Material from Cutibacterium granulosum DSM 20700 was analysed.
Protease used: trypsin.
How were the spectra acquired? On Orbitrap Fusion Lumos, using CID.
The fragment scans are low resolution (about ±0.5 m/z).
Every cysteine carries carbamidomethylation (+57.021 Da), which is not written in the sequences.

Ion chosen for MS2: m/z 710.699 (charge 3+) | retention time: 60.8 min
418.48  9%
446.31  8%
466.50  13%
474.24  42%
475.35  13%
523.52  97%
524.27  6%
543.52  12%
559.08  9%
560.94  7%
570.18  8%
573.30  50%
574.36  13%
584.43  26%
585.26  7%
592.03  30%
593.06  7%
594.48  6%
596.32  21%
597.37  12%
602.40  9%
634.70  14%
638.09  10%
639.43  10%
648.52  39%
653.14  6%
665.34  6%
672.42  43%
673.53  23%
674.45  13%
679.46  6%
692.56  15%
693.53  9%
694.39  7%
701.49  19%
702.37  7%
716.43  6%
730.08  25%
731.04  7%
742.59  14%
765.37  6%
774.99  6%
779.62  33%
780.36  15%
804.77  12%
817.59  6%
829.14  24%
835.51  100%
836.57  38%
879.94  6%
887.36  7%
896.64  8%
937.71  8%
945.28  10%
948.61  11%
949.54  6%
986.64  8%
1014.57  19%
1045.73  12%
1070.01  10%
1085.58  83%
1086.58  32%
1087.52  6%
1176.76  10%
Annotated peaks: [(474.24, "y_4"), (573.30, "y_5 +V"), (672.42, "y_6 +V"), (835.51, "y_7 +Y"), (418.48, "y_7 2+"), (948.61, "y_8 +I"), (1045.73, "y_9 +P"), (523.52, "y_9 2+"), (559.08, "y_10 2+ +A"), (765.37, "y_13 2+ +HEF"), (986.64, "y_17 2+"), (1014.57, "b_9"), (1085.58, "b_10 +A"), (543.52, "b_10 2+"), (592.03, "b_11 2+ +P"), (648.52, "b_12 2+ +I"), (730.08, "b_13 2+ +Y"), (779.62, "b_14 2+ +V"), (829.14, "b_15 2+ +V"), (817.59, "y_7-H2O"), (639.43, "b_12-H2O 2+"), (475.35, "y_4 iso1"), (574.36, "y_5 iso1"), (673.53, "y_6 iso1"), (836.57, "y_7 iso1"), (949.54, "y_8 iso1"), (1086.58, "b_10 iso1")]
What it could be:
1. TGVDIDHEFAPIYVVPTEK, probability 0.99
Elemental formula: C98H148N22O31
Intensity explained: 68%
Backbone bonds with an ion: 9 of 18
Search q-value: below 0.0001
Precursor neutral mass: 2129.075 Da
Residues the ladder does not order: T1-G2, V3-D6, H7-F9, P16-K19